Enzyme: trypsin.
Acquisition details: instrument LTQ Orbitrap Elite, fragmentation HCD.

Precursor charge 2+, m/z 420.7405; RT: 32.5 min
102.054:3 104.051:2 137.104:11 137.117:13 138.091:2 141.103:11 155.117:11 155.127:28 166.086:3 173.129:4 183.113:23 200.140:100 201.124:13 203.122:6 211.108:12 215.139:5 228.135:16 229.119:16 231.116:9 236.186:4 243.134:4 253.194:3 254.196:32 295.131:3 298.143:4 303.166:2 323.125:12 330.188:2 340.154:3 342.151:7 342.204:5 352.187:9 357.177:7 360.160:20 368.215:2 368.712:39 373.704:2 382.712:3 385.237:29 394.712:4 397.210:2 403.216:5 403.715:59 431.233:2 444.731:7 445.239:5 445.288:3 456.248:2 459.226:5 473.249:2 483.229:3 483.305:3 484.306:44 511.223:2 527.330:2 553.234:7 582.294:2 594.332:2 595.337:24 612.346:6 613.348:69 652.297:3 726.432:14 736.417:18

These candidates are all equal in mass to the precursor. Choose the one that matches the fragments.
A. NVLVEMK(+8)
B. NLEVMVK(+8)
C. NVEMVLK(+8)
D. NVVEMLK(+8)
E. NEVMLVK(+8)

B: NLEVMVK(+8).

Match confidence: 99%
Fragment assignments:
102.054 → imm. E
104.051 → imm. M
137.117 → y1-H2O
155.127 → y1
200.140 → a2
201.124 → int EV-CO
203.122 → int VM-CO
211.108 → b2-NH3
215.139 → int LE-CO
228.135 → b2
229.119 → int EV
231.116 → int VM
236.186 → y2-H2O
243.134 → int LE
254.196 → y2
330.188 → int VMV
340.154 → b3-NH3
342.151 → int EVM-H2O
342.204 → int LEV
357.177 → b3
360.160 → int EVM
368.215 → y3-NH3
385.237 → y3
456.248 → b4
459.226 → int EVMV
473.249 → int LEVM
484.306 → y4
595.337 → y5-H2O
613.348 → y5
726.432 → y6